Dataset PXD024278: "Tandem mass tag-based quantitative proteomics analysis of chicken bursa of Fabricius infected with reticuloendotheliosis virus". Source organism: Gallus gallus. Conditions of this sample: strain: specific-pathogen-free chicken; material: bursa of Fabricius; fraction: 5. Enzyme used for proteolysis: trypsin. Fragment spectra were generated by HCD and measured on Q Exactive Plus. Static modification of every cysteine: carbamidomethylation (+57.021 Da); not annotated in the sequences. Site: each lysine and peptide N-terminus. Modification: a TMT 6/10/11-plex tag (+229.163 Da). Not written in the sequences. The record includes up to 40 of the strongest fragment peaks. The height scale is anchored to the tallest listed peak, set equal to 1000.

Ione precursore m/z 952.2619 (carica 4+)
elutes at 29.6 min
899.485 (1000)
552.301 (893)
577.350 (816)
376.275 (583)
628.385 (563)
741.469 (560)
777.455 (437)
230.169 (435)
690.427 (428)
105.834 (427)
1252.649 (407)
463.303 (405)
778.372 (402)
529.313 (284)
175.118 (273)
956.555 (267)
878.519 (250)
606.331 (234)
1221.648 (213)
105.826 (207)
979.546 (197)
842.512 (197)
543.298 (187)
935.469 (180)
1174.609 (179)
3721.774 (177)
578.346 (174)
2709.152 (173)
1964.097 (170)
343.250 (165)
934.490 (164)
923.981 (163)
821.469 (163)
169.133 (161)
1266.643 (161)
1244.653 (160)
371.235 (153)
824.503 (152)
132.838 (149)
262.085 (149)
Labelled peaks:
- y1 +K, 376.275
- y2 +S, 463.303
- y3 +N, 577.350
- y4 +L, 690.427
- y5 +S, 777.455
- y6 +T, 878.519
- y7 +T, 979.546
- y21(2+), 1252.649
- b3 +GIE, 529.313
- b4 +V, 628.385
- b5 +L, 741.469
- b6 +T, 842.512
- b7 +N, 956.555
- b9 +M[+15.9949]A, 1174.609
- b20(2+), 1221.648
- b6-H2O, 824.503
- int. NM[+15.9949], 262.085
- whole tag, 230.169
Top candidate: GIEVLTNM[+15.9949]AQPVELSDRETLLNSATTSLNSK
Match probability: 90%
Modified residues: oxidation on M8
Monoisotopic mass: 3805.0185 Da
Precursor mass error: +0.0 ppm
Bonds covered: 15 of 30
Order taken from the database: G1-E3, M8-A9, P11-L20, L21-A24